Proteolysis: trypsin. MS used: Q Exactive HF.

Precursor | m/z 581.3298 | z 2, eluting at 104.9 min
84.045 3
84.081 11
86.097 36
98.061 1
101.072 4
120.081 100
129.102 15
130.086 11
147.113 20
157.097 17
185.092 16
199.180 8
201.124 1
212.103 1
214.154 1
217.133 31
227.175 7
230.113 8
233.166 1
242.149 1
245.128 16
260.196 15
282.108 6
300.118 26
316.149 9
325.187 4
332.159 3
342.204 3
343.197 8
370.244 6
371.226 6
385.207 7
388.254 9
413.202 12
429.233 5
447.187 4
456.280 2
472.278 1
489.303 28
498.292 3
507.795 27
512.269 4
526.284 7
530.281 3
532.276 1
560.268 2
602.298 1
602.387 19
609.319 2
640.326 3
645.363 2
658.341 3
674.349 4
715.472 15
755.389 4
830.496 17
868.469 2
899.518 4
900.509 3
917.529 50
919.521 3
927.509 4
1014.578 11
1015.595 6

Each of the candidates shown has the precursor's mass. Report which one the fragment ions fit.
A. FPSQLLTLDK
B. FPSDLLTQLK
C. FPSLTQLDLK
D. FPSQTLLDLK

B, i.e. FPSDLLTQLK. Totals of matched b and y ions: 8 for A, 14 for B, 9 for C and 9 for D.

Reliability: almost certain
Marked peaks: 147.113 [y1], 260.196 [y2], 388.254 [y3], 489.303 [y4], 602.387 [y5], 715.472 [y6], 830.496 [y7], 917.529 [y8], 1014.578 [y9], 507.795 [y9++], 245.128 [b2], 332.159 [b3], 447.187 [b4], 560.268 [b5], 129.102 [y1-H2O], 130.086 [y1-NH3], 370.244 [y3-H2O], 371.226 [y3-NH3], 472.278 [y4-NH3], 899.518 [y8-H2O], 900.509 [y8-NH3], 217.133 [a2], 532.276 [a5], 157.097 [internal PS-CO], 185.092 [internal PS], 199.180 [internal LL-CO], 212.103 [internal TQ-H2O], 214.154 [internal QL-CO], 227.175 [internal LL], 230.113 [internal TQ], 242.149 [internal QL], 282.108 [internal PSD-H2O], 300.118 [internal PSD], 316.149 [internal SDL], 325.187 [internal LTQ-H2O], 342.204 [internal DLL], 343.197 [internal LTQ], 413.202 [internal PSDL], 429.233 [internal SDLL], 456.280 [internal LLTQ], 526.284 [internal PSDLL], 84.045 [immonium Q-NH3], 84.081 [immonium K-NH3], 86.097 [immonium L/I], 101.072 [immonium Q], 120.081 [immonium F]